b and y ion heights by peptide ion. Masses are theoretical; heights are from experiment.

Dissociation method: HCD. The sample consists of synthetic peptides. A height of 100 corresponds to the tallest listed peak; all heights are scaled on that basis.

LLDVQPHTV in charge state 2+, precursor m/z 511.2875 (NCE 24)
219.134;2.0 = y2 | 227.175;63.0 = b2
342.202;31.0 = b3 | 356.193;6.0 = y3
398.203;2.0 = y7^2 | 441.271;9.0 = b4
452.748;2.0 = b8^2 | 453.246;48.0 = y4
454.745;9.0 = y8^2 | 569.329;9.0 = b5
581.304;16.0 = y5 | 680.373;15.0 = y6
795.400;100.0 = y7 | 803.441;1.0 = b7
908.484;14.0 = y8

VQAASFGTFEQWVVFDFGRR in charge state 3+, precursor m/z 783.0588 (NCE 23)
228.134;49.0 = b2 | 268.159;1.0 = y4^2
299.171;21.0 = b3 | 370.208;10.0 = b4
457.241;3.0 = b5 | 535.310;2.0 = y4
604.309;3.0 = b6 | 793.399;3.0 = y12^2
843.923;5.0 = y13^2 | 872.434;26.0 = y14^2
945.968;18.0 = y15^2 | 989.484;31.0 = y16^2
1025.002;32.0 = y17^2 | 1060.521;100.0 = y18^2

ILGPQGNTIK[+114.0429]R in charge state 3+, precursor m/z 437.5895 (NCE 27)
175.119;18.0 = y1 | 227.175;33.0 = b2
265.674;4.0 = y3^2 | 284.197;7.0 = b3
316.198;4.0 = y4^2 | 417.257;73.0 = y2
465.759;4.0 = y7^2 | 509.308;4.0 = b5
514.286;75.0 = y8^2 | 530.341;44.0 = y3
542.797;100.0 = y9^2 | 566.330;3.0 = b6
599.339;32.0 = y10^2 | 631.389;39.0 = y4
680.373;5.0 = b7 | 745.432;19.0 = y5
781.420;5.0 = b8 | 802.453;71.0 = y6
930.512;18.0 = y7

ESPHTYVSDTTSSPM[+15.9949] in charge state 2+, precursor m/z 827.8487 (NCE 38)
166.053;28.0 = y1 | 217.082;1.0 = b2
263.106;100.0 = y2 | 350.138;8.0 = y3
451.194;6.0 = b4 | 552.241;6.0 = b5
715.305;5.0 = b6 | 814.373;5.0 = b7
901.405;1.0 = b8 | 1016.432;2.0 = b9

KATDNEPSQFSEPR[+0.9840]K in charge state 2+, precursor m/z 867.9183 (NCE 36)
147.113;39.0 = y1 | 200.139;18.0 = b2
301.187;16.0 = b3 | 304.198;9.0 = y2
401.251;100.0 = y3 | 416.214;37.0 = b4
530.257;9.0 = b5 | 538.772;2.0 = y9^2
559.759;1.0 = b10^2 | 603.275;1.0 = b11^2
617.325;10.0 = y5 | 659.299;53.0 = b6
756.352;5.0 = b7 | 764.394;10.0 = y6
843.384;10.0 = b8 | 892.452;1.0 = y7
971.443;21.0 = b9 | 979.484;4.0 = y8
1076.537;30.0 = y9 | 1118.511;13.0 = b10
1205.580;10.0 = y10 | 1319.623;2.0 = y11
1334.586;33.0 = b12

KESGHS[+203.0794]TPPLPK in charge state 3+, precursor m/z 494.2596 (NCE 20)
244.166;98.0 = y2 | 270.132;29.0 = b5^2
465.712;12.0 = b7^2 | 539.257;29.0 = b5
551.355;70.0 = y5 | 612.317;14.0 = y10^2
619.307;15.0 = b10^2 | 667.833;40.0 = b11^2
676.838;100.0 = y11^2 | 942.514;10.0 = y7

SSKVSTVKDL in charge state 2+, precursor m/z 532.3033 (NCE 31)
132.102;22.2 = y1 | 175.071;11.1 = b2
247.129;55.6 = y2 | 303.166;22.2 = b3
375.224;55.6 = y3 | 402.235;55.6 = b4
445.271;55.6 = y8^2 | 466.756;100.0 = b9^2
474.292;11.1 = y4 | 488.787;11.1 = y9^2
590.314;16.7 = b6 | 662.372;77.8 = y6
689.383;50.0 = b7 | 761.440;72.2 = y7
817.478;22.2 = b8 | 889.535;16.7 = y8

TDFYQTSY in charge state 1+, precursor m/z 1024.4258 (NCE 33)
182.081;10.0 = y1 | 217.082;42.0 = b2
269.113;12.0 = y2 | 364.150;100.0 = b3
370.161;4.0 = y3 | 498.219;4.0 = y4
527.214;14.0 = b4 | 655.272;5.0 = b5
756.320;3.0 = b6

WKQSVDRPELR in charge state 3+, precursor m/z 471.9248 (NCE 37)
158.094;8.0 = b2^2 | 175.119;50.0 = y1
222.124;2.0 = b3^2 | 257.653;3.0 = y4^2
288.203;87.0 = y2 | 315.182;4.0 = b2
335.703;59.0 = y5^2 | 393.217;5.0 = y6^2
417.246;3.0 = y3 | 442.751;7.0 = y7^2
443.240;5.0 = b3 | 486.267;48.0 = y8^2
514.298;38.0 = y4 | 550.296;100.0 = y9^2
614.344;55.0 = y10^2 | 670.399;6.0 = y5

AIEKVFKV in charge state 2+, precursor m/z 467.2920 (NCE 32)
118.086;25.0 = y1 | 185.128;71.0 = b2
246.181;51.0 = y2 | 310.710;4.0 = y5^2
314.171;12.0 = b3 | 375.231;33.0 = y6^2
393.250;57.0 = y3 | 408.753;4.0 = b7^2
431.773;25.0 = y7^2 | 442.266;14.0 = b4
492.318;30.0 = y4 | 541.334;48.0 = b5
620.413;42.0 = y5 | 688.403;23.0 = b6
749.456;100.0 = y6 | 816.498;5.0 = b7
862.540;6.0 = y7